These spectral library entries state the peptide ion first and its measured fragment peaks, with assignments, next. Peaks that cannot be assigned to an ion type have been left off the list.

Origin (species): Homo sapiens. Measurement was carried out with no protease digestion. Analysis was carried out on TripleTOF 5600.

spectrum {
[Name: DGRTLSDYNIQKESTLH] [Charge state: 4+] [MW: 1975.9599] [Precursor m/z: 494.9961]
m/z          intensity    label
======================================
136.078      4919         immonium Y
156.079      4692         y1
269.163      1130         y2
278.115      1332         internal YN
329.163      1938         b3
402.212      1572         a4
412.196      1694         b4-H2O
430.208      3210         b4
457.242      1897         y4
478.268      1427         y8++
515.298      1257         a5
543.291      3193         b5
586.286      1432         y5
602.315      1185         y15+++
630.321      2158         b6
714.378      1639         y6
727.341      1104         b7-H2O
745.343      4351         b7
825.420      1305         y7-NH3
842.439      1232         y7
1022.450     987          b9
1069.574     3169         y9
1232.603     3171         y10
1347.653     3174         y11
1434.683     4695         y12
1976.981     10000        precursor
}
Confidence in the match: secure